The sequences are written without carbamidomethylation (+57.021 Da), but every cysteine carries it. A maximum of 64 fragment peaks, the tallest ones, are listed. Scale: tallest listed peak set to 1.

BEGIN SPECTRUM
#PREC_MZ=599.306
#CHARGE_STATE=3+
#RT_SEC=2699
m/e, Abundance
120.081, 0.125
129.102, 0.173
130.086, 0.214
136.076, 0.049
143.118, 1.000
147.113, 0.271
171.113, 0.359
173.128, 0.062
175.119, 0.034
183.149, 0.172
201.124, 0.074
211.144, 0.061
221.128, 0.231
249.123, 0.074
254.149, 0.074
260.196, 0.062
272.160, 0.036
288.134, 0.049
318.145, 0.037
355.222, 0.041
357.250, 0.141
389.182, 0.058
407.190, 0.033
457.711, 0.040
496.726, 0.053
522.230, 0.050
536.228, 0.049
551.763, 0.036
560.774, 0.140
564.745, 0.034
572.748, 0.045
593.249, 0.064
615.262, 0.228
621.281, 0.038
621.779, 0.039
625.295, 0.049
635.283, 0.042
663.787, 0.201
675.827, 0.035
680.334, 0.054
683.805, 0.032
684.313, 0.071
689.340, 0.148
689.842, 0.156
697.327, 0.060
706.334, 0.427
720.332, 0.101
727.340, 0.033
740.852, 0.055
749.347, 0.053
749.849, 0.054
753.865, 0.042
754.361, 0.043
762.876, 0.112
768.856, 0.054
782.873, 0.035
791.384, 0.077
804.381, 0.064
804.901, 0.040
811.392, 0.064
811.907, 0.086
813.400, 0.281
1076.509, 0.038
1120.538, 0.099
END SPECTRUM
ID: AVTFSAVPMETGPIPIK plus a potassium ion in place of a proton (+37.956 Da), site not determined (prob. 0.40) / another sequence or form (prob. 0.60)
Precursor neutral mass: 1794.896 Da
Interpreted peaks: 147.113 y1 | 260.196 y2 | 357.250 y3 | 1120.538 y10 | 560.774 y10++ | 689.340 y13++ | 762.876 y14++ | 813.400 y15++ | 171.113 b2 | 272.160 b3 | 129.102 y1-H2O | 130.086 y1-NH3 | 551.763 y10-H2O++ | 680.334 y13-H2O++ | 753.865 y14-H2O++ | 754.361 y14-NH3++ | 804.901 y15-NH3++ | 254.149 b3-H2O | 143.118 a2 | 173.128 int VT-CO | 183.149 int PI-CO | 201.124 int VT | 211.144 int PI | 221.128 int TF-CO | 249.123 int TF | 407.190 int TFSA | 120.081 imm(F) | 689.842 y13++ isotope

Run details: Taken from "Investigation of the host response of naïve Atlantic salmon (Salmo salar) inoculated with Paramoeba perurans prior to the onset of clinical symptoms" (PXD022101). The sample was taken from Salmo salar. Sample conditions: material: blood serum. enzyme=trypsin. Mass spectrometer Q Exactive, fragmentation HCD.